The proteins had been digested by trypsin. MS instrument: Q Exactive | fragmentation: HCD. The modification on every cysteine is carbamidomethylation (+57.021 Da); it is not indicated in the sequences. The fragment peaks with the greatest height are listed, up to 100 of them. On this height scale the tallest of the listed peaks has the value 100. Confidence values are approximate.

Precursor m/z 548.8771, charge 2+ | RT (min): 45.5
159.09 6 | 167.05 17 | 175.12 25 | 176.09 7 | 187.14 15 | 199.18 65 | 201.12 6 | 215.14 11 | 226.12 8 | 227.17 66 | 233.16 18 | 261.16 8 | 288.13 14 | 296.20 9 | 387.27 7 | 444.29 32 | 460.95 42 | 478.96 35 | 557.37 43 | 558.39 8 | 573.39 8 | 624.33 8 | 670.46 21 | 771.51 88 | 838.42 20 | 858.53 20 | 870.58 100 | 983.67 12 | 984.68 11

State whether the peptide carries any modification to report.
No modifications to list.

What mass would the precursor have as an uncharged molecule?
Applying (m/z − 1.00728) × 2 yields 1095.740 Da.

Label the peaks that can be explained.
175.12: y1, 187.14: TL-CO internal, 199.18: a2, 201.12: VT internal, 215.14: TL internal, 227.17: b2, 387.27: y3, 444.29: y4, 557.37: y5, 670.46: y6, 771.51: y7, 870.58: y8, 983.67: y9

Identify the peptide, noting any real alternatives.
ILVTLLGVLR
Assignment confidence: 99%

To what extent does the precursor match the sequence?
Calculated m/z 548.8763 implies an error of +1.5 ppm.

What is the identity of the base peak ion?
It is y8 at m/z 870.58: the last 8 residues (VTLLGVLR), charge 1+.

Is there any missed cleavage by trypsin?
No site was missed.